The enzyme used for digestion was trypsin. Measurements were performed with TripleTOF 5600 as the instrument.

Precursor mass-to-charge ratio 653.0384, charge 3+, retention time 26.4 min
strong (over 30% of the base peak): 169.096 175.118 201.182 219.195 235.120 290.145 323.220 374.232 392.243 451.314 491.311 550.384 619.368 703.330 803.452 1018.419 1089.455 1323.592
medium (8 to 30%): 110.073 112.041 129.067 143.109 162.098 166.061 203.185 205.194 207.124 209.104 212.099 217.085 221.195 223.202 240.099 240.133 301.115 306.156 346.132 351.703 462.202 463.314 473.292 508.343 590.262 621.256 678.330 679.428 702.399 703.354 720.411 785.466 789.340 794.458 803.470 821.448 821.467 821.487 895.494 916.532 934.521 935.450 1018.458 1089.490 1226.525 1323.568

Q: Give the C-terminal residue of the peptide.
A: K (lysine).

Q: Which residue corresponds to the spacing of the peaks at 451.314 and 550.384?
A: The gap equals 99.070 and corresponds to valine (V), which has a residue mass of 99.068.

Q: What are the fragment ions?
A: y1 451.314, y2 550.384, y3 679.428, y4 794.458, y5 895.494, b1 392.243, b2 491.311, b3 619.368, b4 720.411, b5 821.467, b4-H2O 702.399, b5-H2O 803.452, b6-H2O 916.532, a2 463.314

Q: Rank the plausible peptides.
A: [iTRAQ8plex]-SVQTTLQTDEVK[iTRAQ8plex]
Confidence: very strong, 99%
Other candidates: none in contention